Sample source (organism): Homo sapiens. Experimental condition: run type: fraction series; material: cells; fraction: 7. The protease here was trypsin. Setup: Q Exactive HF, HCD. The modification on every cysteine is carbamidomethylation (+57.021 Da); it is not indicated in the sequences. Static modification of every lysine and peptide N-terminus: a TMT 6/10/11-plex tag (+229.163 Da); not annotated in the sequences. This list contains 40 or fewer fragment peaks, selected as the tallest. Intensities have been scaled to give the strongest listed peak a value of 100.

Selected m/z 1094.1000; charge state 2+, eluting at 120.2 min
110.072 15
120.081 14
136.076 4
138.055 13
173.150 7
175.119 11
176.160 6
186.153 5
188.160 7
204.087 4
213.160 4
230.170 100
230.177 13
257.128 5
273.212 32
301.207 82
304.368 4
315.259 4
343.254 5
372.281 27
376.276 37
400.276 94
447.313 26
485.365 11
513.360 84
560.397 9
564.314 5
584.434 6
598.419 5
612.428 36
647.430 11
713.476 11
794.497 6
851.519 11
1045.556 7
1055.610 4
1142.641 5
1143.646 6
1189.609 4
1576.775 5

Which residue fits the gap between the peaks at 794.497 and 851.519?
Peak-to-peak difference 57.022; matches glycine (G), residue mass 57.021.

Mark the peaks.
m/z 376.276: y1 +K
m/z 447.313: y2 +A
m/z 560.397: y3 +L
m/z 647.430: y4 +S
m/z 794.497: y5 +F
m/z 851.519: y6 +G
m/z 1055.610: y8 +GF
m/z 1142.641: y9 +S
m/z 301.207: b1 +A
m/z 400.276: b2 +V
m/z 513.360: b3 +L
m/z 612.428: b4 +V
m/z 713.476: b5 +T
m/z 1045.556: b8 +GCD
m/z 1189.609: b10 +SG
m/z 273.212: a1
m/z 372.281: a2
m/z 485.365: a3
m/z 584.434: a4
m/z 213.160: internal VL
m/z 120.081: Imm-F
m/z 230.170: cleaved tag
m/z 1143.646: y9 isotope

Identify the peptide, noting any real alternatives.
AVLVTGCDSGFGFSLAK (99%)

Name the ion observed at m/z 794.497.
At m/z 794.497: y5, corresponding to the last 5 residues (FSLAK), charge 1+.